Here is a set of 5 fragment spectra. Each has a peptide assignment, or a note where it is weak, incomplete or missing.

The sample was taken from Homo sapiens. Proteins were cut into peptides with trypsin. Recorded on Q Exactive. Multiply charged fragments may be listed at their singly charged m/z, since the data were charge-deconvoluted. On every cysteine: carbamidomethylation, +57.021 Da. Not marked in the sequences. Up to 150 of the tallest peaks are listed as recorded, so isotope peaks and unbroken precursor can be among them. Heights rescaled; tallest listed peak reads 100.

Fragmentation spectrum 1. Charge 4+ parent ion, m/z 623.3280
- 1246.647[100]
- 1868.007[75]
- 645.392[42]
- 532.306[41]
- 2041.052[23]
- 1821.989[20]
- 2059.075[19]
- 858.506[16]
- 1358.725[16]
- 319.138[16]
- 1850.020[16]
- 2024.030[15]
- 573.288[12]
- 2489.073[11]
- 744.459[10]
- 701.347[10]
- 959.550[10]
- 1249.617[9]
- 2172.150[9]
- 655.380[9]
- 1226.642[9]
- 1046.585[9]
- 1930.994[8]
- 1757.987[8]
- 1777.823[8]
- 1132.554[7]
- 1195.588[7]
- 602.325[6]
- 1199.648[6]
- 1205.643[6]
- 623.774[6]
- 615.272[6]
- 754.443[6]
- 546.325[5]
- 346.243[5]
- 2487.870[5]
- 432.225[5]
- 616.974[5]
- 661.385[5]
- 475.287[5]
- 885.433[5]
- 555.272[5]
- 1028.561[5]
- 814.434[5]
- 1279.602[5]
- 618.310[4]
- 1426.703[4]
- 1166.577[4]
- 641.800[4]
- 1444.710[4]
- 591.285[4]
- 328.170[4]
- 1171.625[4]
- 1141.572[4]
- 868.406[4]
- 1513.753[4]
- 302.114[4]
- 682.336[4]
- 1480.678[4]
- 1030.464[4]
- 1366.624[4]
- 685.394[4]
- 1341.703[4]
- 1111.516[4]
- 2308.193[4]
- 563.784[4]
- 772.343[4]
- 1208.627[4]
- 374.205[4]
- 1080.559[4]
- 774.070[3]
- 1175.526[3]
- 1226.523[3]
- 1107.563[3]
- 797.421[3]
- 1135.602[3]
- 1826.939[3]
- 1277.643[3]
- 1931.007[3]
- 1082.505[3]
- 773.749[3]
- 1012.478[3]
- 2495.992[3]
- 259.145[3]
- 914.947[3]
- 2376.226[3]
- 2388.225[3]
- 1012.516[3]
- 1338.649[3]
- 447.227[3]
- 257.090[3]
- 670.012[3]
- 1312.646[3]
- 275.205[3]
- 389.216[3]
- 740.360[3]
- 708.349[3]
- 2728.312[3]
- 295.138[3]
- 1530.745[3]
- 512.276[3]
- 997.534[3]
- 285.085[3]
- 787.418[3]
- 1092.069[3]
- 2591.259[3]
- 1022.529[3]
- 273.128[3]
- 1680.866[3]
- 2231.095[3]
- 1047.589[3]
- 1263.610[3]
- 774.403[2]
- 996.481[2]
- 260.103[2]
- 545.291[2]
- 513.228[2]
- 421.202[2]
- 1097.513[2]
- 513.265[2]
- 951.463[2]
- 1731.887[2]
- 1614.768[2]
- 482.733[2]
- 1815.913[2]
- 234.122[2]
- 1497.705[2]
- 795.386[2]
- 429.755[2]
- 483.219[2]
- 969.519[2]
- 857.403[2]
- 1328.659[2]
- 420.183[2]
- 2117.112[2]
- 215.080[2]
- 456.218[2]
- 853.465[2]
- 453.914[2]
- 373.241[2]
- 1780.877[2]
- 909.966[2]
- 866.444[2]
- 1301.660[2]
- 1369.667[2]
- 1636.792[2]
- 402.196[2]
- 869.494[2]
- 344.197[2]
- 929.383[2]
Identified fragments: no ion series assigned
Hits: none found

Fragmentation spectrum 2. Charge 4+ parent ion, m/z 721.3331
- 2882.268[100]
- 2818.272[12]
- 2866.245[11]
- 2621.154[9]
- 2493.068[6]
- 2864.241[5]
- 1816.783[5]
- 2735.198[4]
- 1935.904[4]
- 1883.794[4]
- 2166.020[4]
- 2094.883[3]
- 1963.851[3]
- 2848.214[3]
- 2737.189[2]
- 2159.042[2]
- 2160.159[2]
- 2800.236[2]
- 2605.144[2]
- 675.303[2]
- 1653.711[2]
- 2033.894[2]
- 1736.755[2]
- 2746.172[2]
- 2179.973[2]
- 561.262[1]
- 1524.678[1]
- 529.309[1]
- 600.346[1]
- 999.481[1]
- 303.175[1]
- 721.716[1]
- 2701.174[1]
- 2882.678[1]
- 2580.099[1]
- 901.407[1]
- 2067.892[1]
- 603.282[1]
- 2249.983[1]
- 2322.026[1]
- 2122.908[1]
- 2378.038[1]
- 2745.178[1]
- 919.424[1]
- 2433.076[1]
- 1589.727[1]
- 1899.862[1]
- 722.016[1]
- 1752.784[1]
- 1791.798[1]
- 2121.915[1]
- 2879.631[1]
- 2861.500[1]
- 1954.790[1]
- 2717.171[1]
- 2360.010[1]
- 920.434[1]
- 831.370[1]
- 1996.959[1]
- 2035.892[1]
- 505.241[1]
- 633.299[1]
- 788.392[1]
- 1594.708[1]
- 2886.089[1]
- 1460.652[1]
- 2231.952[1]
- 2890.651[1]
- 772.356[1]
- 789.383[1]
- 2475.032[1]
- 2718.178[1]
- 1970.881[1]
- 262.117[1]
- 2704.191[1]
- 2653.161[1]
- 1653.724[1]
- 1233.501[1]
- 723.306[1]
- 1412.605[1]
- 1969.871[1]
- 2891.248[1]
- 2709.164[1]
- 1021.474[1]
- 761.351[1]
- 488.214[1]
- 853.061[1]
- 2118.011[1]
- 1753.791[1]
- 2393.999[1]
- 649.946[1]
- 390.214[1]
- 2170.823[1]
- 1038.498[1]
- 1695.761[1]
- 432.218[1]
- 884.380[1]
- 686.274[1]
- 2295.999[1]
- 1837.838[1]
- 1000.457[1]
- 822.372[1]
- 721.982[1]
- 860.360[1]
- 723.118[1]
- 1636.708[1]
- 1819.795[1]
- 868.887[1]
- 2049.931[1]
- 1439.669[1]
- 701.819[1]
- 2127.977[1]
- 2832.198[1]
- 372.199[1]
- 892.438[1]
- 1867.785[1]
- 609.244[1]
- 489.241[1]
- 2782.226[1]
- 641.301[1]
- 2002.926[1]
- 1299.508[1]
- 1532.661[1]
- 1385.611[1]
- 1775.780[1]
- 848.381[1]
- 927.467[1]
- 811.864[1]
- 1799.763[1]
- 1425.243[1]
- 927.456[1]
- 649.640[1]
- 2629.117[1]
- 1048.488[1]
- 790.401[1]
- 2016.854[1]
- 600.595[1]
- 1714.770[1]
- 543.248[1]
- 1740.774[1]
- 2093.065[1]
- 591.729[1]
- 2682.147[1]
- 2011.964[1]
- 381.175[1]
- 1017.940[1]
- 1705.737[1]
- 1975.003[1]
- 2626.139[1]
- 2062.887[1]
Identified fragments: 303.175 = y2 +QR | 432.218 = y3 +E | 561.262 = y4 +E | 675.303 = y5 +N | 788.392 = y6 +L | 999.481 = y8 +PN | 1653.711 = y13 | 1816.783 = y14 +Y | 1963.851 = y15 +F | 1017.940 = y16++ +A | 2121.915 = y17 +S | 2249.983 = y18 +Q | 2378.038 = y19 +Q | 2493.068 = y20 +D | 2621.154 = y21 +K | 2735.198 = y22 +N | 262.117 = b2 +FN | 390.214 = b3 +K | 505.241 = b4 +D | 633.299 = b5 +Q | 761.351 = b6 +Q | 848.381 = b7 +S | 919.424 = b8 +A | 811.864 = b13++ | 1736.755 = b14 +N | 868.887 = b14++ | 1883.794 = b15 +M(+15.99) | 2094.883 = b17 +PN | 2322.026 = b19 +LN | 2580.099 = b21 +EE | 543.248 = y4-H2O | 1589.727 = y13-CH4SO | 1636.708 = y13-NH3 | 1752.784 = y14-CH4SO | 1799.763 = y14-NH3 | 1899.862 = y15-CH4SO | 1970.881 = y16-CH4SO | 2231.952 = y18-H2O | 2360.010 = y19-H2O | 2475.032 = y20-H2O | 2717.171 = y22-H2O | 372.199 = b3-H2O | 488.214 = b4-NH3 | 901.407 = b8-H2O | 1048.488 = b9-H2O | 1819.795 = b15-CH4SO | 2882.268 = precursor | 920.434 = b8 isotope | 1753.791 = y14-CH4SO isotope | 2122.908 = y17 isotope | 2718.178 = y22-H2O isotope
Hits:
- FNKDQQSAFYEILNM(+15.99)PNLNEEQR + a potassium ion in place of a proton (+37.956 Da) (site open): 90%

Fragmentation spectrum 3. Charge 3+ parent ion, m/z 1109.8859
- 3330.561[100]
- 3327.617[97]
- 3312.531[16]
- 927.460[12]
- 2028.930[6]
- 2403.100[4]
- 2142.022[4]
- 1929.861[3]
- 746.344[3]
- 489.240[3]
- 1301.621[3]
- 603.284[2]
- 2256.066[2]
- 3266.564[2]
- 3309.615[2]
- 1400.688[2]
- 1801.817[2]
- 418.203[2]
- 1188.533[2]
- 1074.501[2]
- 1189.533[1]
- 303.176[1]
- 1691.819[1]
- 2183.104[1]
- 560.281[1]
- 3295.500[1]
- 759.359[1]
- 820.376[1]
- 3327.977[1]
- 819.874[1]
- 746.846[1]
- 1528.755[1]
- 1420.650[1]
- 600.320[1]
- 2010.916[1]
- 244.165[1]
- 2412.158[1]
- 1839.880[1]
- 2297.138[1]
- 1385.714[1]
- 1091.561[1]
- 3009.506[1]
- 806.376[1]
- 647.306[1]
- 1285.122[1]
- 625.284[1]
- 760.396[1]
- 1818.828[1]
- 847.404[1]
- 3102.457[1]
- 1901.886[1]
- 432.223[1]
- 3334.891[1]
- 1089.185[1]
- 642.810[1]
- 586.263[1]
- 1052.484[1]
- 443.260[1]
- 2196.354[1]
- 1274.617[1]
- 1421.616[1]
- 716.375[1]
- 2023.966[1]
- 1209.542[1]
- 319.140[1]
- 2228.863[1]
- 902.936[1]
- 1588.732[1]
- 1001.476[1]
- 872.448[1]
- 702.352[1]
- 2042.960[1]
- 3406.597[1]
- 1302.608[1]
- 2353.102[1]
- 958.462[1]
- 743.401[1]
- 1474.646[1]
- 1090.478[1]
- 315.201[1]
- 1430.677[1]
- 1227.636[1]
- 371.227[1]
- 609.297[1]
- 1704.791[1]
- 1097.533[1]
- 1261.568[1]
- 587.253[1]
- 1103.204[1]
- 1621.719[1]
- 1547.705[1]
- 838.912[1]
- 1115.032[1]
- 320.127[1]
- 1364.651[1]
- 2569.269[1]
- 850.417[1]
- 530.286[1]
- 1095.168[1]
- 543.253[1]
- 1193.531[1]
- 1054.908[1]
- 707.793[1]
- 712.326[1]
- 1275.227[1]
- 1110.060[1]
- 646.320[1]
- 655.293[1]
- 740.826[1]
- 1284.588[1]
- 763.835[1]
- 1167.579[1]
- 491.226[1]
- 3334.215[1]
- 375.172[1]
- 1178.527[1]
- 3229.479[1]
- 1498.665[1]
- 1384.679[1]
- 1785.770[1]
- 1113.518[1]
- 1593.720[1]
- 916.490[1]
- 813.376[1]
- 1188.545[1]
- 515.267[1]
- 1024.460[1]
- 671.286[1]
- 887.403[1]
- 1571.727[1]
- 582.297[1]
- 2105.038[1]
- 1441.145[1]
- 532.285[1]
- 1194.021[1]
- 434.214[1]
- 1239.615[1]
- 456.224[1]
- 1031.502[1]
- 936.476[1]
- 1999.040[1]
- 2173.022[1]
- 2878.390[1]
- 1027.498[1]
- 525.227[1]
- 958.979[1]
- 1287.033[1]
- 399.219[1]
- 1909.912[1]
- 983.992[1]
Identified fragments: no ion series assigned
Hits: no peptide assigned

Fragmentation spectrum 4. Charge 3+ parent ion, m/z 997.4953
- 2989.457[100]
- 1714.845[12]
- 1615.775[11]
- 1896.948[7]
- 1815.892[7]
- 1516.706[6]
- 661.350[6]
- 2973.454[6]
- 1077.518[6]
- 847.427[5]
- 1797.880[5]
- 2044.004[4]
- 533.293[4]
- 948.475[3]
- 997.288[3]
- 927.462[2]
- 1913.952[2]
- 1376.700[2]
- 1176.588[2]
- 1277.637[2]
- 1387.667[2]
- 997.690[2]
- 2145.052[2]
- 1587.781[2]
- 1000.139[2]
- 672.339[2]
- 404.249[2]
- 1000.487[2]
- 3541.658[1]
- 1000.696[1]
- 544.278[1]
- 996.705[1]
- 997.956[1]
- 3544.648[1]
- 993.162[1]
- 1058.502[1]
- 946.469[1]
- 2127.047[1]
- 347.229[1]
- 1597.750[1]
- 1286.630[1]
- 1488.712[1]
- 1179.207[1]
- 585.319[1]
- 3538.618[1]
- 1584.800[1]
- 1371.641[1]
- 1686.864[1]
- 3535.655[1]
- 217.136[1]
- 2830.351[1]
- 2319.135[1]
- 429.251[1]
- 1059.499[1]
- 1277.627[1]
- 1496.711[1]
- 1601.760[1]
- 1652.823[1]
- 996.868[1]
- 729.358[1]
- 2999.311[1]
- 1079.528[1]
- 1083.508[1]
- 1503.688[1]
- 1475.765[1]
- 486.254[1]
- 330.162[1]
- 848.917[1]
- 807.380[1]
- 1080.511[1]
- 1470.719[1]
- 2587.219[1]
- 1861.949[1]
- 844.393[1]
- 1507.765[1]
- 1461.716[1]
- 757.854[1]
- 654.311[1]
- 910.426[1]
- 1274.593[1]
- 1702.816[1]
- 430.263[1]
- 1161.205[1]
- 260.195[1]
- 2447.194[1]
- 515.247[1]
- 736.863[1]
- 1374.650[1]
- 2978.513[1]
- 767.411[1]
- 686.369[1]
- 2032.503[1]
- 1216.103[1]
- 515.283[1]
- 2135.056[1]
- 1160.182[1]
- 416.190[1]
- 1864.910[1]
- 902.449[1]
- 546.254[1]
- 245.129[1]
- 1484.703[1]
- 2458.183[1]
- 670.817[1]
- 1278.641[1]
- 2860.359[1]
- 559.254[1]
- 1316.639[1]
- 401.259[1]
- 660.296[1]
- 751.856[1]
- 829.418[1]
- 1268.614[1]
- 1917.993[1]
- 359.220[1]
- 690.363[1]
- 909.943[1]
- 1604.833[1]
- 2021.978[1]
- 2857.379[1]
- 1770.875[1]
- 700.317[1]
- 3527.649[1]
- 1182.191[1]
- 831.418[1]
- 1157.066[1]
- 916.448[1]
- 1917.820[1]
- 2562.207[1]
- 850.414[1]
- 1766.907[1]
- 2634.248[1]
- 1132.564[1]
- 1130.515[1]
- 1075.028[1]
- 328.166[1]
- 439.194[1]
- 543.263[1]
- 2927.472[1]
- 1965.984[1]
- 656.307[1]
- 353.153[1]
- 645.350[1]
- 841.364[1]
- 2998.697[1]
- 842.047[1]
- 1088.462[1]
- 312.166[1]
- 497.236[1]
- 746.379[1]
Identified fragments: 260.195 = y2 +LK | 347.229 = y3 +S | 404.249 = y4 +G | 533.293 = y5 +E | 661.350 = y6 +Q | 847.427 = y7 +W | 948.475 = y8 +T | 1077.518 = y9 +E | 1176.588 = y10 +V | 1277.637 = y11 +T | 1376.700 = y12 +V | 1475.765 = y13 +V | 1861.949 = y16 +KEE | 2135.056 = y18 +SW | 515.283 = y5-H2O | 829.418 = y7-H2O | 1587.781 = y14-NH3 | 1278.641 = y11 isotope
Hits:
- M(+15.99)LLADQ(-17.03)GQSWKEEVVTVETWQEGSLK: 15%
- M(+15.99)LLADQGQ(-17.03)SWKEEVVTVETWQEGSLK: 15%
- MLLADQ(-17.03)GQSW(+15.99)KEEVVTVETWQEGSLK: 5%
Positional isomers that this scan does not fully resolve.

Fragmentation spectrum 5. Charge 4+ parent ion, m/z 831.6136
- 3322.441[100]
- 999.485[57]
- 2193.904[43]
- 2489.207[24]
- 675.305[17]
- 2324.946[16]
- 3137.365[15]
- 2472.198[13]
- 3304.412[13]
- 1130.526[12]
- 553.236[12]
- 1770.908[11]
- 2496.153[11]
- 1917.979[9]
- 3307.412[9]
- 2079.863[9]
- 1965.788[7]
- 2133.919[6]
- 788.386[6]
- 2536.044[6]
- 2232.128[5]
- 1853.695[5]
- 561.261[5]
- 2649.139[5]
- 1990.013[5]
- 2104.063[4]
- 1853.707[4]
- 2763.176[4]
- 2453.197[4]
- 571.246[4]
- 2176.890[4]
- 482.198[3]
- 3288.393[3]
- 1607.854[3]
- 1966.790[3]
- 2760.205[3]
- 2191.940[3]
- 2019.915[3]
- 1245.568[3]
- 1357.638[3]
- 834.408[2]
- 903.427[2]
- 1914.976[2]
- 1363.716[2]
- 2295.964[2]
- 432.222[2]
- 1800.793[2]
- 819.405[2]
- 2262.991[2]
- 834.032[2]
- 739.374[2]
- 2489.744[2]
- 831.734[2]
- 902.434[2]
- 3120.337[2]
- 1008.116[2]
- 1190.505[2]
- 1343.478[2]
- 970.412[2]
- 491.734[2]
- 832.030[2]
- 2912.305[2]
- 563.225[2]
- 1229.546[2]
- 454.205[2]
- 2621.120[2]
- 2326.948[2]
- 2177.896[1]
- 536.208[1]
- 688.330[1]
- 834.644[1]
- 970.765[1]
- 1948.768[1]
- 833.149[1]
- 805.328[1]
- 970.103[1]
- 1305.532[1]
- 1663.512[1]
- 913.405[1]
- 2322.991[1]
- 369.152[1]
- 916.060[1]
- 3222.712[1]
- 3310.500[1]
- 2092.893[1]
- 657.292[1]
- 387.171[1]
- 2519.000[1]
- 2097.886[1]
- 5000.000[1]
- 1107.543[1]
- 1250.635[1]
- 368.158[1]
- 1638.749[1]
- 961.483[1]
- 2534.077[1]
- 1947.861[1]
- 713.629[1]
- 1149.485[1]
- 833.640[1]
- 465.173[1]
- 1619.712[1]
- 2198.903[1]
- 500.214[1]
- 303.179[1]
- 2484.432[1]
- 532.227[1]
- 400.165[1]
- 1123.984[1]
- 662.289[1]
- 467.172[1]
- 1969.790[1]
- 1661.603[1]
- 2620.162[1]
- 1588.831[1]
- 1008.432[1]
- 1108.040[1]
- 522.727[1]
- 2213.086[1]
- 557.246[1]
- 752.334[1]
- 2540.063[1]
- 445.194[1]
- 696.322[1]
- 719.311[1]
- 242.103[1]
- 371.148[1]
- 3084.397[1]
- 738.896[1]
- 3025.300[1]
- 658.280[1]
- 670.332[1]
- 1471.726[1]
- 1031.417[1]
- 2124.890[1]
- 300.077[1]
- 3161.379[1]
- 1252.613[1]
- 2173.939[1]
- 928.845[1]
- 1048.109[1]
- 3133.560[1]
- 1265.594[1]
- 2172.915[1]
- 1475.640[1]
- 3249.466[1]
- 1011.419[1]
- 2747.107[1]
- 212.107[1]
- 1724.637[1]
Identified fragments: 303.179 = y2 +QR | 432.222 = y3 +E | 561.261 = y4 +E | 675.305 = y5 +N | 788.386 = y6 +L | 902.434 = y7 +N | 999.485 = y8 +P | 2262.991 = y18 | 1008.432 = y24+++ | 3137.365 = y25 +N | 2324.946 = b19 | 2536.044 = b21 +PN | 2649.139 = b22 +L | 2763.176 = b23 +N | 657.292 = y5-H2O | 658.280 = y5-NH3 | 491.734 = y8-NH3++ | 3120.337 = y25-NH3 | 522.727 = b9-NH3++ | 752.334 = b13-H2O++ | 2519.000 = b21-NH3
Hits:
- ADNNFNKEQQNAFYEILNM(+15.99)PNLNEEQR with an aluminium ion in place of three protons (+23.958 Da) (unlocalised): 40%